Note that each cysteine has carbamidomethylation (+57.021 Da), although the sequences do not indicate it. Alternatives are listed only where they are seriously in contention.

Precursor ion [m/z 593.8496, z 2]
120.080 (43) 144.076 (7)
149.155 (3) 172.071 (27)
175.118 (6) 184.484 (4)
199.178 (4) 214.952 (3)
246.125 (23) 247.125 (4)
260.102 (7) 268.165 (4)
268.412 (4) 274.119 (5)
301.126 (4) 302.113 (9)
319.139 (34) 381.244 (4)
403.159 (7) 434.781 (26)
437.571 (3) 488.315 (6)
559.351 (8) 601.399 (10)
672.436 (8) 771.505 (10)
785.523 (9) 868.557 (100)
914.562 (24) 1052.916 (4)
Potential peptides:
1. NGFPGLISLIR | 99%
Elemental formula: C55H91N15O14; Monoisotopic mass: 1185.6870 Da; Backbone bonds with an ion: 6 of 10; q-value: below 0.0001; Protein match: Glutamate--cysteine ligase (gcs-1, Q20117); Residues: 533-543; Species: Caenorhabditis elegans; Measured neutral mass: 1185.685 Da; Order not fixed by the main ion series: N1-G2, G5-L6, S8-I10
Fragment ions:
| m/z | ion |
|---|---|
| 120.080 | Imm-F |
| 144.076 | a2+ |
| 172.071 | b2+ |
| 175.118 | y1+ |
| 268.165 | int PGL |
| 301.126 | b3-H2O+ |
| 302.113 | b3-NH3+ |
| 319.139 | b3+ |
| 434.781 | y8++ |
| 488.315 | y4+ |
| 601.399 | y5+ |
| 771.505 | y7+ |
| 868.557 | y8+ |

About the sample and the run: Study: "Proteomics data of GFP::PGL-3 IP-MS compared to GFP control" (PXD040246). The analysed material came from Caenorhabditis elegans. Sample details: material: embryos; treatment: heat stress (26 °C); extract: GFP-Trap immunoprecipitation. Proteins were cut into peptides with trypsin. MS/MS on Orbitrap Exploris 480, fragmentation by HCD.